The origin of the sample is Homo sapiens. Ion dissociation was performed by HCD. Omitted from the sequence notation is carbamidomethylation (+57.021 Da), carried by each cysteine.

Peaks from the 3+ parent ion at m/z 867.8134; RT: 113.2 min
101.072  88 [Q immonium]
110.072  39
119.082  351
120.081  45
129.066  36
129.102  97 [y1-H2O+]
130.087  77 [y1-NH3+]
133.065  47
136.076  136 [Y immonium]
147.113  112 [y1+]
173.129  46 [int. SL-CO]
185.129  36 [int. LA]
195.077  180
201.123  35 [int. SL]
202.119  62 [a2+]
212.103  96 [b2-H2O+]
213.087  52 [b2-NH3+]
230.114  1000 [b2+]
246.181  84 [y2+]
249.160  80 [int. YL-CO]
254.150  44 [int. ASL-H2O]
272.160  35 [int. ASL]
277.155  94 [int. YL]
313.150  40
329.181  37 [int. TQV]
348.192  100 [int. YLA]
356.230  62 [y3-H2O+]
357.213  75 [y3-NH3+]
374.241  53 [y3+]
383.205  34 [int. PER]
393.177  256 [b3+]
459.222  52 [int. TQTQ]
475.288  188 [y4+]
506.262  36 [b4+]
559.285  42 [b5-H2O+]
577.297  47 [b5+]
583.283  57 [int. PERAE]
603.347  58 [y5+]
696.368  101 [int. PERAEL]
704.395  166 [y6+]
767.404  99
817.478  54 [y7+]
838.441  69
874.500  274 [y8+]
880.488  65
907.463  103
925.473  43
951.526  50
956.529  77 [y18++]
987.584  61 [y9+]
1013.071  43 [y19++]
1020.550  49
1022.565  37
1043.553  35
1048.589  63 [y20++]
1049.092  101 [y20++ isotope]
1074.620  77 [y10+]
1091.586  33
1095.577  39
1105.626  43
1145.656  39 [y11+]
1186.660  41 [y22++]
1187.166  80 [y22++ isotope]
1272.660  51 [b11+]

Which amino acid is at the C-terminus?
That is lysine (K).

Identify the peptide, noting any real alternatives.
TQYLALPERAELAASLGLTQTQVK
How sure: 99%
Lower-ranked matches: nothing close

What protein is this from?
Homeobox protein DLX-1 (DLX1, P56177), residues 150 to 173 (other genes whose proteins hold it: 3).

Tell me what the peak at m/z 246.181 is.
Peak m/z 246.181 -> y2+: the last 2 residues (VK), charge 1+.

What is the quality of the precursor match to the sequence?
Error in ppm: +0.4 (calculated m/z 867.8131).

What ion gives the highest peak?
At m/z 230.114: b2+, corresponding to the first 2 residues (TQ), charge 1+.